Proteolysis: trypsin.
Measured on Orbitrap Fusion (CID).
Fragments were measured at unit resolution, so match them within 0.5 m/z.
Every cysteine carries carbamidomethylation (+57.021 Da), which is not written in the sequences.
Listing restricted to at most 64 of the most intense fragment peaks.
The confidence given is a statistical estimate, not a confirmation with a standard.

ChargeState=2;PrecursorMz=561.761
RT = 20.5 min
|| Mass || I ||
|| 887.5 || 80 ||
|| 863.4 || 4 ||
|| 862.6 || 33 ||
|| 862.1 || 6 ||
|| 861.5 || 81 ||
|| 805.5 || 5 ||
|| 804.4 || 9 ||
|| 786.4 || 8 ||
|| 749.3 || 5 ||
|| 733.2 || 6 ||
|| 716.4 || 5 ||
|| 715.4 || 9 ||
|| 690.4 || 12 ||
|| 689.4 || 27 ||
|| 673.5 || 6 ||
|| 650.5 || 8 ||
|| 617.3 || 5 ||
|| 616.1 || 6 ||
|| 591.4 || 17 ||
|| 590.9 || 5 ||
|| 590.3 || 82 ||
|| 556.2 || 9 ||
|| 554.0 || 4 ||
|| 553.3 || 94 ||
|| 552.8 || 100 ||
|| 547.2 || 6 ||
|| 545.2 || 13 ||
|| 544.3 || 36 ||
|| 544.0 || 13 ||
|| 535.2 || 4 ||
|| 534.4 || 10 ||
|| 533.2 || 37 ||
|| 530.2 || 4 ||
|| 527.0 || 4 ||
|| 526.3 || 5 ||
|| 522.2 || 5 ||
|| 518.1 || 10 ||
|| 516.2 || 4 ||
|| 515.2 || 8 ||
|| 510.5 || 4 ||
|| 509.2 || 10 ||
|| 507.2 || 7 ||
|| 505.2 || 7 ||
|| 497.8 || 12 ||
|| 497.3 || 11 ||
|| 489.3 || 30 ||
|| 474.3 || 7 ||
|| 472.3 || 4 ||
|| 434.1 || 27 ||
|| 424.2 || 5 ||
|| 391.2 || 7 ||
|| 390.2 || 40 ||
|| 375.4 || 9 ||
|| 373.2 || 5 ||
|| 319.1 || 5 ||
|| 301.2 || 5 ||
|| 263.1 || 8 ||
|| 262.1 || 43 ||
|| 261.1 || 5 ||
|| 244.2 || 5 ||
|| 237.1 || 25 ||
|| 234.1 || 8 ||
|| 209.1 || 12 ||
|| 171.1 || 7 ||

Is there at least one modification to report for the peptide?
No modification to report.

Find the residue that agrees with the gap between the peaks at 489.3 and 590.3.
That is a gap of 101.0, so it matches threonine (T) (residue mass 101.0).

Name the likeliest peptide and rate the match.
- CTGDVTVQSR 99%

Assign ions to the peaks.
mz,ion
234.1,a2
262.1,y2 or b2
301.2,b3-H2O
319.1,b3
373.2,y3-NH3
390.2,y3
391.2,y3 13C
434.1,b4
472.3,y4-NH3
489.3,y4
505.2,a5
515.2,b5-H2O
533.2,b5
552.8,prec-H2O^2+
590.3,y5
689.4,y6
690.4,y6 13C
786.4,y7-H2O
804.4,y7
805.5,y7 13C
861.5,y8

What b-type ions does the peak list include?
b3, b4 and b5.

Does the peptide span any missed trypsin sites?
None present.

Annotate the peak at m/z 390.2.
m/z 390.2 is assigned as y3, that is, the last 3 residues (QSR), charge 1+.

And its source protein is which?
Activator of Hsp90 ATPase AHSA1-like N-terminal domain-containing protein (AB1Y20_003076, A0AB34JAZ9), residues 66 to 75.